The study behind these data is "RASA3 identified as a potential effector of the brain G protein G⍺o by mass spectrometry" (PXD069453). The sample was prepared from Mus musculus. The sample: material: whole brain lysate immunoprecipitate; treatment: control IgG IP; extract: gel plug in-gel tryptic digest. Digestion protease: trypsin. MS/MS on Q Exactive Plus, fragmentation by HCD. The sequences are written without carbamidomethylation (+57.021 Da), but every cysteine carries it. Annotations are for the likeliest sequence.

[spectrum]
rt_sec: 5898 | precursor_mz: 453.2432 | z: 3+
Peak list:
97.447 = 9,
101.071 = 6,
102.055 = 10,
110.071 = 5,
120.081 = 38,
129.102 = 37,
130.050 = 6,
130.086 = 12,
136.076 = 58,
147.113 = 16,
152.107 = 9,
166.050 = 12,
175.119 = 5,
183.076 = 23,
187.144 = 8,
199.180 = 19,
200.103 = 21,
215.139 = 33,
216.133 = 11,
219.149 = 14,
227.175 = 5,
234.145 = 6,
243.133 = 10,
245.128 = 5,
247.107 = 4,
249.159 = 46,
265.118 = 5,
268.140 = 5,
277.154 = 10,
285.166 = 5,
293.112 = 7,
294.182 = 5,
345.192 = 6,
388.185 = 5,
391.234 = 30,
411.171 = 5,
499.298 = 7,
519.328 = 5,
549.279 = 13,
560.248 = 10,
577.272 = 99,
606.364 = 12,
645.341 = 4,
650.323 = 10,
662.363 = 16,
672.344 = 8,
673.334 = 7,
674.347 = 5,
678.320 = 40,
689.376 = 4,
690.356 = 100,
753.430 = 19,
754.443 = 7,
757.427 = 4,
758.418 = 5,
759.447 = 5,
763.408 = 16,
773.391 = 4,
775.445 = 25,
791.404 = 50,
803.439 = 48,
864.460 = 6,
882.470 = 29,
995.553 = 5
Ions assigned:
147.113,y1 +K
294.182,y2 +F
391.234,y3 +P
519.328,y4 +K
606.364,y5 +S
753.430,y6 +F
882.470,y7 +E
995.553,y8 +I
200.103,b2 +AQ
129.102,y1-H2O
130.086,y1-NH3
277.154,y2-NH3
864.460,y7-H2O
183.076,b2-NH3
101.071,immonium Q
102.055,immonium E
120.081,immonium F
136.076,immonium Y
Proposed peptide: AQYIEFSKPFK (99%)
Theoretical neutral mass: 1356.7078 Da; Intensity explained: 32%; Observed mass: 1356.708 Da